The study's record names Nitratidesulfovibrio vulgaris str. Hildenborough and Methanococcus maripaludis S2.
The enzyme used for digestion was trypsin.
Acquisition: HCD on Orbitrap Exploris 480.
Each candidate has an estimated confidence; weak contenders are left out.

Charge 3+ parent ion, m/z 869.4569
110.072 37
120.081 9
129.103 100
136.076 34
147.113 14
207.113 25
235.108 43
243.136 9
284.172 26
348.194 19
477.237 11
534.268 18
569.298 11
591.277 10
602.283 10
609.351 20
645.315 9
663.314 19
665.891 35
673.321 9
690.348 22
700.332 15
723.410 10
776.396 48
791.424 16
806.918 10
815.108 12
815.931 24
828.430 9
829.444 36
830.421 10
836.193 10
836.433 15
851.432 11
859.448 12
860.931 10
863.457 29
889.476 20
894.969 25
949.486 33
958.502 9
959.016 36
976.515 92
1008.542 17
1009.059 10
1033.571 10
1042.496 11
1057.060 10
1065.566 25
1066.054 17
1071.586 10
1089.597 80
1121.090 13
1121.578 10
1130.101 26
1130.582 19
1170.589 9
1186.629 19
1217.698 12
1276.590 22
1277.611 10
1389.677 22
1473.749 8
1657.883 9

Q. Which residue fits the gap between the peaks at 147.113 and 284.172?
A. The separation is 137.059, consistent with histidine (H) at residue mass 137.059.

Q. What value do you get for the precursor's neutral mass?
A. 2605.349 Da, which is the difference m/z − 1.00728 multiplied by 3.

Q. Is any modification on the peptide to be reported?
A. No, none.

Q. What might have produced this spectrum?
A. {"YAIENVKMPDDLKLSIIESYHK": "high, 99%"}

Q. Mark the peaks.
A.
m/z 110.07: imm. H
m/z 129.10: y1-H2O
m/z 136.08: imm. Y
m/z 147.11: y1
m/z 207.11: a2
m/z 235.11: b2
m/z 243.14: int. IE
m/z 284.17: y2
m/z 348.19: b3
m/z 477.24: b4
m/z 534.27: y4
m/z 569.30: int. PDDLK
m/z 591.28: b5
m/z 609.35: y10 2+
m/z 663.31: y5
m/z 665.89: y11 2+
m/z 673.32: b6-NH3
m/z 690.35: b6
m/z 723.41: y12 2+
m/z 776.40: y6
m/z 791.42: y20 3+
m/z 806.92: b14-H2O 2+
m/z 815.11: y21 3+
m/z 815.93: b14 2+
m/z 829.44: y14 2+
m/z 859.45: b15 2+
m/z 863.46: p-H2O 3+
m/z 889.48: y7
m/z 894.97: y15 2+
m/z 949.49: b8
m/z 958.50: y8-H2O
m/z 959.02: y16 2+
m/z 976.52: y8
m/z 1008.54: y17 2+
m/z 1057.06: y18-NH3 2+
m/z 1065.57: y18 2+
m/z 1071.59: y9-H2O
m/z 1089.60: y9
m/z 1121.09: y19-H2O 2+
m/z 1121.58: y19-NH3 2+
m/z 1130.10: y19 2+
m/z 1186.63: y20 2+
m/z 1217.70: y10
m/z 1276.59: b11
m/z 1389.68: b12
m/z 1657.88: y14